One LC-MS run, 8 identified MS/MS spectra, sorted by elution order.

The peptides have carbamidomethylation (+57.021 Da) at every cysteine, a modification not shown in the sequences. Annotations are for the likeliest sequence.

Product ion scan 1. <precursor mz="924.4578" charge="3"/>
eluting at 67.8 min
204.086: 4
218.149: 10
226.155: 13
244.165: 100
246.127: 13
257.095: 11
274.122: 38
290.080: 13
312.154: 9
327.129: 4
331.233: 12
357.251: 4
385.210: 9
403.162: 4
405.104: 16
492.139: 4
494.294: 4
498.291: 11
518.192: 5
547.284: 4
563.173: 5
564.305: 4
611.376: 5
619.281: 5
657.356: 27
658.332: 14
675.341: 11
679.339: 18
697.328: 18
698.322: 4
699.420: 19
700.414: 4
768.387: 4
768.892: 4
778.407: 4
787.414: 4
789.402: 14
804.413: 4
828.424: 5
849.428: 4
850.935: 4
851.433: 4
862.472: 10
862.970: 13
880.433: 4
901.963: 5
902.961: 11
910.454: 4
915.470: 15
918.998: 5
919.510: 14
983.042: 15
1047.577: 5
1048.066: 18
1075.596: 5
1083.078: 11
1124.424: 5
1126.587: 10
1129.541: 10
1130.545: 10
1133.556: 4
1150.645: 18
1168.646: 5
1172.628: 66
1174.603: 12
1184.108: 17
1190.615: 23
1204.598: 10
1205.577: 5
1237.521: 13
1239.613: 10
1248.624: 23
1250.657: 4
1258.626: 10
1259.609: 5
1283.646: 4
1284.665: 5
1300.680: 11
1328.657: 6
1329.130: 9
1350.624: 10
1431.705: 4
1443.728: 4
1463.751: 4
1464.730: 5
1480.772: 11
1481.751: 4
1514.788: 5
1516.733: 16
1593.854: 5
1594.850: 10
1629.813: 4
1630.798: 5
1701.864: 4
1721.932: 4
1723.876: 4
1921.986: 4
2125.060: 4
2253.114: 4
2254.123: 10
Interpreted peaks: 226.155 y2-H2O | 244.165 y2 | 246.127 a2 | 274.122 b2 | 357.251 y3 | 403.162 b3 | 405.104 internal CED | 492.139 internal CEDS | 518.192 b4 | 862.472 y15^2 | 862.970 y15^2 iso1 | 918.998 y16^2 | 983.042 y17^2 | 1047.577 y18^2 | 1083.078 y19^2 | 1126.587 y20^2 | 1184.108 y21^2 | 1239.613 y22-H2O^2 | 1248.624 y22^2 | 1328.657 y23^2
Hits:
* ICEDSAEQLETDNTNRPLNVLIPK with an M+2 precursor 90%

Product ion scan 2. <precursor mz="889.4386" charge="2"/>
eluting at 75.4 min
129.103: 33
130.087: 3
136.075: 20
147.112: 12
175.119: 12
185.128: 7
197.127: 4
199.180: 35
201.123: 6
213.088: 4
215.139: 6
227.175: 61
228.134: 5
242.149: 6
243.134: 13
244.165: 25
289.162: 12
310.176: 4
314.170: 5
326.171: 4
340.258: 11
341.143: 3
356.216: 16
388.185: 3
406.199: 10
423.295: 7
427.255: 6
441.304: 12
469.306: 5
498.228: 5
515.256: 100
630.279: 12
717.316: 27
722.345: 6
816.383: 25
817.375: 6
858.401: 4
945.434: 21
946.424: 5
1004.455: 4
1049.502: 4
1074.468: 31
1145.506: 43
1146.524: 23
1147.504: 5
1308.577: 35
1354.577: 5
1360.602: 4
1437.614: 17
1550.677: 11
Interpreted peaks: 136.075 imm Y | 175.119 y1 | 199.180 a2 | 213.088 internal DP | 215.139 internal LE-CO | 227.175 b2 | 243.134 internal LE | 289.162 y2 | 340.258 b3 | 341.143 internal PEN | 356.216 internal LLE | 388.185 internal LEY-H2O | 406.199 internal LEY | 441.304 a4 | 469.306 b4 | 498.228 y4-NH3 | 515.256 y4 | 630.279 y5 | 717.316 y6 | 816.383 y7 | 945.434 y8 | 1074.468 y9 | 1145.506 y10 | 1308.577 y11 | 1437.614 y12
Hits:
* LLLEYAEEVSDPENR with an M+1 precursor 99%

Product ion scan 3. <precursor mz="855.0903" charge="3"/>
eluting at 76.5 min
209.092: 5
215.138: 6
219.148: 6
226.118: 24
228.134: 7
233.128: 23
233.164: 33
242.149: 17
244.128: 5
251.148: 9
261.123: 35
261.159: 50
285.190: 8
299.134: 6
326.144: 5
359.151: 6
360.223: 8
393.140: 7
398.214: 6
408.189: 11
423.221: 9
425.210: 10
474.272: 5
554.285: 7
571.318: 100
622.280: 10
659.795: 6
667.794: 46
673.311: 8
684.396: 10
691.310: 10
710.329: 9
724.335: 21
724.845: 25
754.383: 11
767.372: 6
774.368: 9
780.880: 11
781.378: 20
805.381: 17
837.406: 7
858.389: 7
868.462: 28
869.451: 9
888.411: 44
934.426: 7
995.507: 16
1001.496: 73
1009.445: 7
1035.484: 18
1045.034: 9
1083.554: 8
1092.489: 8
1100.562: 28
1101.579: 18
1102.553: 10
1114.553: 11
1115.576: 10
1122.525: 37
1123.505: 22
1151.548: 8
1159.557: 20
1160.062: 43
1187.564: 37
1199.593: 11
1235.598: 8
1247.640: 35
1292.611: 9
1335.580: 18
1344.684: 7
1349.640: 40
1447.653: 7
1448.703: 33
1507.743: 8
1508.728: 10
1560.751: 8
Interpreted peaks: 226.118 b2-H2O | 244.128 b2 | 359.151 b3 | 423.221 y3 | 667.794 b11^2 | 673.311 y5 | 724.335 b12^2 | 774.368 y6 | 780.880 b13^2 | 781.378 b13^2 iso1 | 837.406 b14^2 | 858.389 b7 | 888.411 y7 | 1001.496 y8 | 1159.557 y19^2 | 1160.062 y19^2 iso1 | 1447.653 b12 | 1560.751 b13
Hits:
* DKDDVERPTYDILINTSYFEK with an M+2 precursor 99%

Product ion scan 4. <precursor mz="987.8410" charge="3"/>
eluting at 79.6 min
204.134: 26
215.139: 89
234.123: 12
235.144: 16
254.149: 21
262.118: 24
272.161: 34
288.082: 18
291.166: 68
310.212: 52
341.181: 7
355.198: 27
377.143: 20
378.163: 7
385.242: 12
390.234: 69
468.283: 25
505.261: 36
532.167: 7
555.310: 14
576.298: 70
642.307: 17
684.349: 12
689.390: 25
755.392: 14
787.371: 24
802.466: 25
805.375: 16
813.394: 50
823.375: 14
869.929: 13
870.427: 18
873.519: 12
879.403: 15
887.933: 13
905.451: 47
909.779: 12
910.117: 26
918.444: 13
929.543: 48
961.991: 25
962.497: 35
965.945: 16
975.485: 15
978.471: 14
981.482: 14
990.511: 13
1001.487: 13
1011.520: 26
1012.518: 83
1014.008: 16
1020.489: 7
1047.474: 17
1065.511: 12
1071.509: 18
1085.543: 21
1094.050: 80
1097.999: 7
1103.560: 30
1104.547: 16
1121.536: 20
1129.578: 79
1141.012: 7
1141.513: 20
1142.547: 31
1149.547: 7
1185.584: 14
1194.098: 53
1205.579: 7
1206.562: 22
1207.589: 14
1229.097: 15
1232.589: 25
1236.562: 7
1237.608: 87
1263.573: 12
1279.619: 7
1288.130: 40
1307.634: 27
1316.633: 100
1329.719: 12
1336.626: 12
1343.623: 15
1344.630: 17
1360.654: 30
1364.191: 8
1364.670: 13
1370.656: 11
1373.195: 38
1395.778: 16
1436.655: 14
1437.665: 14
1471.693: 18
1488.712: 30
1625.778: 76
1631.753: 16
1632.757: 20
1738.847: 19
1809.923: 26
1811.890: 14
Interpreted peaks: 204.134 y2 | 215.139 b2 | 254.149 internal TLG-H2O | 272.161 internal TLG | 291.166 y3 | 310.212 b3-H2O | 385.242 b4 | 390.234 y4 | 468.283 b5-H2O | 505.261 y5 | 555.310 b6-H2O | 576.298 y6 | 684.349 b7-H2O | 689.390 y7 | 755.392 b8-H2O | 802.466 y8 | 813.394 y15^2 | 869.929 y16^2 | 870.427 y16^2 iso1 | 905.451 y17^2 | 918.444 b9-H2O | 961.991 y18^2 | 962.497 y18^2 iso1 | 981.482 p-NH3^3 | 1012.518 y19^2 | 1085.543 y11-H2O | 1094.050 y20^2 | 1103.560 y11 | 1129.578 y21^2 | 1185.584 y22-NH3^2 | 1194.098 y22^2 | 1229.097 y23-NH3^2 | 1232.589 y12 | 1237.608 y23^2 | 1279.619 y24-NH3^2 | 1288.130 y24^2 | 1307.634 y25-H2O^2 | 1316.633 y25^2 | 1343.623 y13-NH3 | 1344.630 y13-NH3 iso1 | 1360.654 y13 | 1364.191 y26-H2O^2 | 1364.670 y26-NH3^2 | 1373.195 y26^2 | 1471.693 y14-NH3 | 1488.712 y14 | 1625.778 y15 | 1738.847 y16 | 1809.923 y17
Hits:
* LTLGTSEAYTIAIHQQEDGELIADVSGK with an M+2 precursor 99%

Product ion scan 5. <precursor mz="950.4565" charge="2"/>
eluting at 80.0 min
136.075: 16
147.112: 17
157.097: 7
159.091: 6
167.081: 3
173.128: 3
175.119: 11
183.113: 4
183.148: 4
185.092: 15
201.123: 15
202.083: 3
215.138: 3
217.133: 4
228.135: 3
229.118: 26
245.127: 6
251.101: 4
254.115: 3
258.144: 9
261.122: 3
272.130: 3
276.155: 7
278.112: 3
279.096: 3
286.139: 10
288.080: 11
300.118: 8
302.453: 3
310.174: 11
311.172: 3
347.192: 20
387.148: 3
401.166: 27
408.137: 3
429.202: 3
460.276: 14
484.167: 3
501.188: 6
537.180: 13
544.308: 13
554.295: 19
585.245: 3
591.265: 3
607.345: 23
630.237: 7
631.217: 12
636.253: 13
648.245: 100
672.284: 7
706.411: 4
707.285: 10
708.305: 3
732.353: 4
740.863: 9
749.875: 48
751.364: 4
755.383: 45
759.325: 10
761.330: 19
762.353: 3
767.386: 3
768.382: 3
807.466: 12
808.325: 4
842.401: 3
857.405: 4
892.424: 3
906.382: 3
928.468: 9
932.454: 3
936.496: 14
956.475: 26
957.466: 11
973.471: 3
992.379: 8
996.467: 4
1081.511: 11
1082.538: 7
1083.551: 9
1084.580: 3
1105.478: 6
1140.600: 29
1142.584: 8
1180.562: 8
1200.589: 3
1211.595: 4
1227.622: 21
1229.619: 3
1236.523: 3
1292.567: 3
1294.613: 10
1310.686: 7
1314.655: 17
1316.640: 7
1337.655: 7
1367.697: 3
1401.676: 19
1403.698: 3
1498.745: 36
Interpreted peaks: 147.112 y1 | 201.123 a2 | 229.118 b2 | 258.144 a3 | 276.155 y2 | 286.139 b3 | 288.080 internal DGD | 300.118 internal DPS | 347.192 y3 | 387.148 internal DPSS | 401.166 b4 | 460.276 y4 | 585.245 b6 | 607.345 y5 | 672.284 b7 | 706.411 y6 | 740.863 y14-H2O^2 | 749.875 y14^2 | 759.325 b8 | 807.466 y7 | 936.496 y8 | 1140.600 y10 | 1227.622 y11 | 1292.567 b13 | 1314.655 y12 | 1401.676 y13 | 1498.745 y14
Hits:
* IDGDPSSSGFETVFLAEK with an M+1 precursor 99%

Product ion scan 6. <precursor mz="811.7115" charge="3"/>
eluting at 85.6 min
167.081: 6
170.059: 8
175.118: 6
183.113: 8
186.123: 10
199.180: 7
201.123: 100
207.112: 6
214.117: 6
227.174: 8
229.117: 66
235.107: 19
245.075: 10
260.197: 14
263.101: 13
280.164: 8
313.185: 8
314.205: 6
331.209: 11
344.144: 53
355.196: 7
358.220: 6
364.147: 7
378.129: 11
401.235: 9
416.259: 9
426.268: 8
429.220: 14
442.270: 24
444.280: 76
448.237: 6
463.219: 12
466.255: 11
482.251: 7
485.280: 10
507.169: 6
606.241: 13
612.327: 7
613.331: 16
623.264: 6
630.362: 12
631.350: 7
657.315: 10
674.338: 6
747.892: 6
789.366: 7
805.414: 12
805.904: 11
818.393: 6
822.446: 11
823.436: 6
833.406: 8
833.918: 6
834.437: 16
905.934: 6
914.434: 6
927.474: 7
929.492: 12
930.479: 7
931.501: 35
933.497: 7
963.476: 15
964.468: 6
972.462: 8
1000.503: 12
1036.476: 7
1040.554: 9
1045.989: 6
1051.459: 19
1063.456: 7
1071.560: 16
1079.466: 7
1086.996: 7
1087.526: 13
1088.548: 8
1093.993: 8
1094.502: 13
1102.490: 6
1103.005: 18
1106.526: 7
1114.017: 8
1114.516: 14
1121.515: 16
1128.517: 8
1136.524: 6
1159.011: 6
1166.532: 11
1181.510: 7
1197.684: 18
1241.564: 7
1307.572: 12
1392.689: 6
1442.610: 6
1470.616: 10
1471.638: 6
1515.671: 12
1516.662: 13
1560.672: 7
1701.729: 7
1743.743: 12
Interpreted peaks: 201.123 a2 | 229.117 b2 | 235.107 internal DF-CO | 245.075 internal ED | 260.197 y2 | 263.101 internal DF | 344.144 b3 | 378.129 internal DFD | 426.268 y4-H2O | 444.280 y4 | 466.255 y8^2 | 507.169 internal EDFD | 606.241 b5 | 613.331 y5-NH3 | 630.362 y5 | 747.892 y12^2 | 805.414 y13^2 | 905.934 y14-NH3^2 | 914.434 y14^2 | 931.501 y8 | 1036.476 y16-H2O^2 | 1093.993 y17-H2O^2 | 1094.502 y17-NH3^2 | 1103.005 y17^2 | 1159.011 y18-NH3^2
Hits:
* VEDFDW(+31.99)DRPFYPGFWPSLK 90%

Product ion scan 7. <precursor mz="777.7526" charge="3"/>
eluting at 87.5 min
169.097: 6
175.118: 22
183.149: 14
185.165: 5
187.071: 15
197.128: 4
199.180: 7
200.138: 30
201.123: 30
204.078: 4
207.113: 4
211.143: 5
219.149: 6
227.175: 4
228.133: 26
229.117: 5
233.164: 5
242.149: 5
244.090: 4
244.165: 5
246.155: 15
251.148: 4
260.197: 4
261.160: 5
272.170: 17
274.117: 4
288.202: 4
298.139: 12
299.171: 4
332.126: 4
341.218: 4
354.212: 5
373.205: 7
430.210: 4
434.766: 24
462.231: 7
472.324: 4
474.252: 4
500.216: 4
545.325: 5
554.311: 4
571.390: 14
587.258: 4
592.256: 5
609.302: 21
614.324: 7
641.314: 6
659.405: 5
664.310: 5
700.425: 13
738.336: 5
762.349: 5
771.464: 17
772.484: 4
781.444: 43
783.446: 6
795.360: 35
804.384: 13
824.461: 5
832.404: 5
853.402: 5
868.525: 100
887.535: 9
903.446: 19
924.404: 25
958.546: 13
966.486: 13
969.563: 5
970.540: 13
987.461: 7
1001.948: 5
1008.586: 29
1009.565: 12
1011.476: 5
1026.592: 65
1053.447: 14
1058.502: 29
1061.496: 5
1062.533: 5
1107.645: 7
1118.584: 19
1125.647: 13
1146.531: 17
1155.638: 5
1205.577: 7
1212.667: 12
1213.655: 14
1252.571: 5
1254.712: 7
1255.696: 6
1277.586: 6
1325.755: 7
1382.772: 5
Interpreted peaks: 175.118 y1 | 228.133 internal GLG | 242.149 b3 | 288.202 y2 | 298.139 internal PAE | 299.171 b4 | 430.210 b5 | 434.766 y8^2 | 472.324 y4 | 571.390 y5 | 614.324 b7 | 700.425 y6 | 771.464 y7 | 868.525 y8 | 969.563 y9 | 987.461 b11 | 1008.586 y10-H2O | 1009.565 y10-NH3 | 1026.592 y10 | 1058.502 b12 | 1107.645 y11-H2O | 1125.647 y11 | 1205.577 b13 | 1254.712 y12-H2O | 1255.696 y12-NH3 | 1325.755 y13-H2O | 1382.772 y14-H2O
Hits:
* AGLGMLAGCVGAFVGTPAEVALIR with an M+1 precursor 99%

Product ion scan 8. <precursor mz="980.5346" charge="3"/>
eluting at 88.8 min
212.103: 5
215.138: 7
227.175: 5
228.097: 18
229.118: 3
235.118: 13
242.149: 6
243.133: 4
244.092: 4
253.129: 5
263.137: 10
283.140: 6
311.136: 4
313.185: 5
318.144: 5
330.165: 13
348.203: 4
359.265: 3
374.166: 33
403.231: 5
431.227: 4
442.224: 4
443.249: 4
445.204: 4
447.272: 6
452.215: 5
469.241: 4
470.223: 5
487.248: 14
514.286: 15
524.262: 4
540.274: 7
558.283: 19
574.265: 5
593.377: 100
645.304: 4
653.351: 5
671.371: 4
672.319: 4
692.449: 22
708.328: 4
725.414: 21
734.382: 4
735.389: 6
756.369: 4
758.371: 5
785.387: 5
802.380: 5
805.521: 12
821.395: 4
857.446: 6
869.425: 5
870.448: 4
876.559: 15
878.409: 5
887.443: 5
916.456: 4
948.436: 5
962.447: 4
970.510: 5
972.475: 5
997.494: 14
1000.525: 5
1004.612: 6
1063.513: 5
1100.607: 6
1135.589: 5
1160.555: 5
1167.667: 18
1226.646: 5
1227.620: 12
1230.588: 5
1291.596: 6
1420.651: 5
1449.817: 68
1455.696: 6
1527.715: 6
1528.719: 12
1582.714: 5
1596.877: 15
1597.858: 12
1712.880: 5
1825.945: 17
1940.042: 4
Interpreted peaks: 212.103 internal PN | 215.138 internal EI-CO | 227.175 internal II | 228.097 b3-H2O | 235.118 internal PH | 242.149 internal QI | 243.133 internal EI | 283.140 internal PNA | 313.185 internal AQI | 330.165 internal LSE | 348.203 internal PHI | 359.265 y3 | 374.166 b4 | 443.249 internal LSEI | 447.272 internal LVPH | 469.241 b5-H2O | 470.223 b5-NH3 | 487.248 b5 | 540.274 b6-H2O | 558.283 b6 | 593.377 y5 | 653.351 b7-H2O | 671.371 b7 | 692.449 y6 | 725.414 y13^2 | 805.521 y7 | 869.425 b9-H2O | 876.559 y8 | 887.443 b9 | 1000.525 b10 | 1004.612 y9 | 1167.667 y10 | 1226.646 y22^2 | 1449.817 y13 | 1596.877 y14 | 1825.945 y16
Hits:
* SSAQIALSEIINDFPNAYQALVPHIVK with an M+1 precursor 98%

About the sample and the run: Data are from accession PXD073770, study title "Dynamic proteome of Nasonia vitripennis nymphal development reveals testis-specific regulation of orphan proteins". Sample species: Nasonia vitripennis. Proteomic profiling of heads, legs and testes of Nasonia vitripennis males across four successive pupal stages (white, red-eyed white, bicolor, black nymph), with a focus on testis differentiation. Each tissue and stage was sampled as three independent pools of 64 wasps. The protein sample was treated with trypsin for digestion. Instrument: Q Exactive HF.